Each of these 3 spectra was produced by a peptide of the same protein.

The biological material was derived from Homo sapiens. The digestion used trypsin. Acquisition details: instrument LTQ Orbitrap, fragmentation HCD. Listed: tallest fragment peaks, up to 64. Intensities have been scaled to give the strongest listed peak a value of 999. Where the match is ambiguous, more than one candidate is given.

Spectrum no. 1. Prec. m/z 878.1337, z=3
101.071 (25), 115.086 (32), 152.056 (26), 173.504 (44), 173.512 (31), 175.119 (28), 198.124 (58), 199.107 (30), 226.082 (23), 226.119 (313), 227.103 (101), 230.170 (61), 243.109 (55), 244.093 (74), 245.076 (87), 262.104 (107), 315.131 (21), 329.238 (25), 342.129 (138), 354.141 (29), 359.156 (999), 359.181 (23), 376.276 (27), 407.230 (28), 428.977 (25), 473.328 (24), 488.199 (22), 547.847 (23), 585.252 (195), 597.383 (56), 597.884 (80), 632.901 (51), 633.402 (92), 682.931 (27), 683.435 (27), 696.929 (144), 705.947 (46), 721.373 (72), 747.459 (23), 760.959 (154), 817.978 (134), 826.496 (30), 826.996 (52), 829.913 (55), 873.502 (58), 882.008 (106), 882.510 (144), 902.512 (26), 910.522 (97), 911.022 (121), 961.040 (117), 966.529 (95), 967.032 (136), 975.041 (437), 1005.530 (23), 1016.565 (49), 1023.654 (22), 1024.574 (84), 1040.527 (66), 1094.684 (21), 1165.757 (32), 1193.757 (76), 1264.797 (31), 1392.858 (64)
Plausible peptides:
1. [TMT6plex]-VLRPQVTAVAQQNQGEVPEPQD (prob. 99%)
Fragment assignments:
101.071 Q immonium
198.124 internal PQ-CO
199.107 internal PE-CO
226.119 internal PQ
227.103 internal PE
230.170 intact tag
243.109 internal QN
244.093 y(2)-H2O+
245.076 y(2)-NH3+
262.104 y(2)+
315.131 internal QGE
329.238 b(1)+
342.129 y(3)-NH3+
359.156 y(3)+
488.199 y(4)+
547.847 b(8)++
585.252 y(5)+
597.383 b(9)++
597.884 b(9)++ iso1
632.901 b(10)++
696.929 b(11)++
760.959 b(12)++
817.978 b(13)++
873.502 b(14)-NH3++
882.008 b(14)++
882.510 b(14)++ iso1
910.522 b(15)++
911.022 b(15)++ iso1
966.529 b(16)-NH3++
967.032 b(16)-NH3++ iso1
975.041 b(16)++
1023.654 b(7)+
1024.574 b(17)++
1094.684 b(8)+
1165.757 a(9)+
1193.757 b(9)+
1264.797 b(10)+
1392.858 b(11)+

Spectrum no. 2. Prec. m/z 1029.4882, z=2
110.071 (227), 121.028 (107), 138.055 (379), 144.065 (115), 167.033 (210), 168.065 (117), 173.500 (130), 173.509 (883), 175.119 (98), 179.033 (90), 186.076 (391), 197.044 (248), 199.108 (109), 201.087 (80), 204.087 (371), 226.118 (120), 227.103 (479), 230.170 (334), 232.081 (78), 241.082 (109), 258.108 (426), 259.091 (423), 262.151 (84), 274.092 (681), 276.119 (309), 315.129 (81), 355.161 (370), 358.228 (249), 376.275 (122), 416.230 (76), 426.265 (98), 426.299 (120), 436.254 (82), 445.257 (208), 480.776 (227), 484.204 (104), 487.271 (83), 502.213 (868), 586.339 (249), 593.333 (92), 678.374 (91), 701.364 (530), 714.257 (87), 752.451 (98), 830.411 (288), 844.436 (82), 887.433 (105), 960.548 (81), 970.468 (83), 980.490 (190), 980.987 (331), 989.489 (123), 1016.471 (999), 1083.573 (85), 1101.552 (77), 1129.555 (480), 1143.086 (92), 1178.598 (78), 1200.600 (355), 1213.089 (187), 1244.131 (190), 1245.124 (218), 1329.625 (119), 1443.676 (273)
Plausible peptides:
1. [TMT6plex]-GEAVDEGEIAENLPEQE (prob. 99%)
Fragment assignments:
230.170 intact tag
258.108 y(2)-H2O+
259.091 y(2)-NH3+
276.119 y(2)+
315.129 internal AEN
355.161 internal PEQ
416.230 b(2)+
484.204 y(4)-H2O+
487.271 b(3)+
502.213 y(4)+
586.339 b(4)+
701.364 b(5)+
830.411 b(6)+
887.433 b(7)+
1016.471 b(8)+
1129.555 b(9)+
1200.600 b(10)+
1329.625 b(11)+
1443.676 b(12)+

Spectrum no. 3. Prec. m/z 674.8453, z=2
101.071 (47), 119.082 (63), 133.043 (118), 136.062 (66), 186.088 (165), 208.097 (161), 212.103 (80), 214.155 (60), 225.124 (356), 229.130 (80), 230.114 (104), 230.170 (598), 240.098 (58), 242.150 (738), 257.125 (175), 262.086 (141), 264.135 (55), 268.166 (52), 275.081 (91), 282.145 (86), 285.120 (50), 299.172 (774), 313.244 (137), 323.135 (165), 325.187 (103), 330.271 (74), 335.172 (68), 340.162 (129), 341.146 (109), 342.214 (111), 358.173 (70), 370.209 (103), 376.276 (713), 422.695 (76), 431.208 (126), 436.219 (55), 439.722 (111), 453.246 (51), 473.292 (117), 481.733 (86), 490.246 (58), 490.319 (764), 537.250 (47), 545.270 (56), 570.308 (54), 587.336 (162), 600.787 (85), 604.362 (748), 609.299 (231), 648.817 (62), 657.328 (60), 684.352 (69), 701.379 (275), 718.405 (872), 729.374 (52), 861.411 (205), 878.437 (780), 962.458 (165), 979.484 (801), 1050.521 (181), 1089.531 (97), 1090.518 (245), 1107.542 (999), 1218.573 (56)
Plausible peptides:
1. LQGATC[Carbamidomethyl]NNNK[TMT6plex] (prob. 99%)
Fragment assignments:
101.071 Q immonium
133.043 C(cam) immonium
186.088 internal QG
212.103 internal GAT-H2O
214.155 a(2)+
225.124 b(2)-NH3+
230.114 internal GAT
230.170 intact tag
242.150 b(2)+
257.125 internal QGA
262.086 internal TC[Carbamidomethyl]
275.081 internal C[Carbamidomethyl]N
282.145 b(3)-NH3+
299.172 b(3)+
342.214 a(4)+
358.173 internal QGAT
370.209 b(4)+
376.276 y(1)+
431.208 y(5)-NH3++
439.722 y(5)++
453.246 b(5)-H2O+
473.292 y(2)-NH3+
481.733 y(6)-NH3++
490.246 y(6)++
490.319 y(2)+
545.270 y(8)-H2O++
587.336 y(3)-NH3+
604.362 y(3)+
609.299 y(9)-H2O++
701.379 y(4)-NH3+
718.405 y(4)+
861.411 y(5)-NH3+
878.437 y(5)+
962.458 y(6)-NH3+
979.484 y(6)+
1050.521 y(7)+
1089.531 y(8)-H2O+
1090.518 y(8)-NH3+
1107.542 y(8)+
1218.573 y(9)-NH3+

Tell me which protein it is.
Cytoplasmic dynein 1 heavy chain 1 (DYNC1H1, Q14204).